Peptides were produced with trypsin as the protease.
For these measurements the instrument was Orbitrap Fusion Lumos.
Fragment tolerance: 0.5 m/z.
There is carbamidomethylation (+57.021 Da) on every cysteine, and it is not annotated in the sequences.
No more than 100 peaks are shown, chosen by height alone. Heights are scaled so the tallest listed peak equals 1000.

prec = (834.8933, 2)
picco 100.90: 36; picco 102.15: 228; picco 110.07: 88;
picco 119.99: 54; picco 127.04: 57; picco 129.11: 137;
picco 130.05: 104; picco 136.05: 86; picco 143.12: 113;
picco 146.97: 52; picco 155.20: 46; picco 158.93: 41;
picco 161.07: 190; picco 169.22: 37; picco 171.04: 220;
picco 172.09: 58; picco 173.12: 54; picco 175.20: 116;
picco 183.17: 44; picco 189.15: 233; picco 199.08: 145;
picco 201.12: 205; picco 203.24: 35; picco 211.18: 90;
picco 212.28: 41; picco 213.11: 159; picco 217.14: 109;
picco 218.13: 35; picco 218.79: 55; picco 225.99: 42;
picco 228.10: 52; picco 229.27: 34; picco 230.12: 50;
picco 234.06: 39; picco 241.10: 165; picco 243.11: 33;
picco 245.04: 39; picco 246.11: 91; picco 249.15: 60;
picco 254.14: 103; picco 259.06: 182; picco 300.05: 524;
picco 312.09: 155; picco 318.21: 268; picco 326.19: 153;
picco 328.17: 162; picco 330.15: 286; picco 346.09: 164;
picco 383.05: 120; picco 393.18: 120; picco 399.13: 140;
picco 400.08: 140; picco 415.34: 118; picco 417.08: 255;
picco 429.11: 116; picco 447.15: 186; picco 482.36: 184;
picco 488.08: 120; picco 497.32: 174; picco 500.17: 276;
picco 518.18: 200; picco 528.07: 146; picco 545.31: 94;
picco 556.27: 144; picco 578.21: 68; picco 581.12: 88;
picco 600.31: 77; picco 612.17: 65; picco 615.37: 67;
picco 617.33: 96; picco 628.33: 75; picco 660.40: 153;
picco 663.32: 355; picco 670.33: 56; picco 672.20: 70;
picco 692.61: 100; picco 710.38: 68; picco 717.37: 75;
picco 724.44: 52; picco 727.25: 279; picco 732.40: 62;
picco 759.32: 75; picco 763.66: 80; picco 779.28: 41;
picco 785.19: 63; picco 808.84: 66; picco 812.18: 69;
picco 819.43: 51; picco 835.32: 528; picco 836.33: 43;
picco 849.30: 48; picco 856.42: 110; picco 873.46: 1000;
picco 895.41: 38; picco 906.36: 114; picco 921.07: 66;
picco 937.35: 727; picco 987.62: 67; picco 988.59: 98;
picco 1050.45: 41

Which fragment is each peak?
y1 at 146.97, y2 at 246.11, y3 at 393.18, y4 at 556.27, y5 at 670.33, y6 at 727.25, y8 at 937.35, b2 at 189.15, b3 at 318.21, b4 at 447.15, b5 at 518.18, b6 at 617.33, b7 at 732.40, y1-18 at 129.11, y2-18 at 228.10, y6-17 at 710.38, b2-18 at 171.04, b3-18 at 300.05, b4-18 at 429.11, b5-18 at 500.17, a2 at 161.07, Imm-Y at 136.05

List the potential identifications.
TSEEAVDPLGNYM[Oxidation]VK, 0.99

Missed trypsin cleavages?
There are none.

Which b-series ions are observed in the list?
b2, b3, b4, b5, b6 and b7.

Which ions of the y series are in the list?
y1, y2, y3, y4, y5, y6 and y8.

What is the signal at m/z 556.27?
Assignment for m/z 556.27: y4, i.e. the last 4 residues (YMVK), charge 1+.